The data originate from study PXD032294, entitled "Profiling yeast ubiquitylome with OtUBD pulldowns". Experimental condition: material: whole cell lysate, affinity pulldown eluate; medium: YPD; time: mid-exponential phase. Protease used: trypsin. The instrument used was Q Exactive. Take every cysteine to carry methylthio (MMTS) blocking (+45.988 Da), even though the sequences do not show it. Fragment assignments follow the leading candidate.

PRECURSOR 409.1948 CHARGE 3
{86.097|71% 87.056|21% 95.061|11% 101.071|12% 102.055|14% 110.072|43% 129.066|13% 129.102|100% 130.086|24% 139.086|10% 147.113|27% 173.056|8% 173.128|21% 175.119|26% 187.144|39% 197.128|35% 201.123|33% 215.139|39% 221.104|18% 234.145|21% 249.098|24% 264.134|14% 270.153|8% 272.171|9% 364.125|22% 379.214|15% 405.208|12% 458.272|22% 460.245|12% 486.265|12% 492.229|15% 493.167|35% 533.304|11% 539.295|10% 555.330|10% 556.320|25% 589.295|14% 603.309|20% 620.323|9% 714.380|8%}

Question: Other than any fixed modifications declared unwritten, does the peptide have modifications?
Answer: Reportable modification: yes; cyclisation to pyroglutamate on the N-terminus.

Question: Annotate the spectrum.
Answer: 86.097: Imm-L/I, 101.071: Imm-Q, 102.055: Imm-E, 110.072: Imm-H, 129.102: y1-H2O, 130.086: y1-NH3, 147.113: y1, 221.104: a2, 234.145: y2, 249.098: b2, 364.125: b3, 492.229: y4, 493.167: b4, 620.323: y5

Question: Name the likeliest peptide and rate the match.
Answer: (-17.03)-QHDELKEESK (99%)

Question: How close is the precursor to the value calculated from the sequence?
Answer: Expected m/z 409.1947; deviation +0.3 ppm.

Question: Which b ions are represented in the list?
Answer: b2, b3 and b4.